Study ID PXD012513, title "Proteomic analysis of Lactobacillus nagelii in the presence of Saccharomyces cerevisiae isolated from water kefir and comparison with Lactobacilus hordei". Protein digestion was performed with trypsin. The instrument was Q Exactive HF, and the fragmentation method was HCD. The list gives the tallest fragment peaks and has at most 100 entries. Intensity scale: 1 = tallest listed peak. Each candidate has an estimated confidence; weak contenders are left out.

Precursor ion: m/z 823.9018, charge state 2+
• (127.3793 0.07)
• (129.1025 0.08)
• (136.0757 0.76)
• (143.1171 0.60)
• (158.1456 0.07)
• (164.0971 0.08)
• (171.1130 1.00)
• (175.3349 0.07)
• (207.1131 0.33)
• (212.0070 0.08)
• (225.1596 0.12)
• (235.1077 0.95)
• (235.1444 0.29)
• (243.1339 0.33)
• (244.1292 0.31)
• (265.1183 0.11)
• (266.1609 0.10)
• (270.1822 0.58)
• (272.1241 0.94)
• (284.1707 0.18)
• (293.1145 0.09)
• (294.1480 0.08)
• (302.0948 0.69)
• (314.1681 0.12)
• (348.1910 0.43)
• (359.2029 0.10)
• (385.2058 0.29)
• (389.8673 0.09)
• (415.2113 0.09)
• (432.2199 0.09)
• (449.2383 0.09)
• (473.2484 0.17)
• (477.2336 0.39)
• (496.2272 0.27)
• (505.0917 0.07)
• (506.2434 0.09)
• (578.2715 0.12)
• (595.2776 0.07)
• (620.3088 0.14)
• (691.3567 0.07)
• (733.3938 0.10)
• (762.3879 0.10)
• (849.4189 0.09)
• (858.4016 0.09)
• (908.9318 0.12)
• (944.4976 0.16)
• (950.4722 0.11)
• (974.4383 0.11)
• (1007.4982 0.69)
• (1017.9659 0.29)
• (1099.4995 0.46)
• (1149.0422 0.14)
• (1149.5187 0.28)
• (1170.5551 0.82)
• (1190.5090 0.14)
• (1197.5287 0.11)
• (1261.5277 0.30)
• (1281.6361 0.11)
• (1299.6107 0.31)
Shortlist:
1. YALEYGTSALYMHK, probability 0.90
Mods: none | Calculated mass: 1645.7810 Da | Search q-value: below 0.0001 | From protein: Adenine phosphoribosyltransferase (apt, A0A3Q8CCK5) | Residues: 94-107
Annotated peaks: b2 at 235.1077, y10 at 1170.5551, Y immonium at 136.0757, y9 at 1007.4982, b3 at 348.1910, b4 at 477.2336, a2 at 207.1131, y11 at 1299.6107, y2 at 284.1707, internal ALE at 314.1681, y4 at 578.2715, y8 at 950.4722, y6 at 762.3879, y2-H2O at 266.1609, y3 at 415.2113, a4 at 449.2383, y7 at 849.4189, y1-H2O at 129.1025, y5 at 691.3567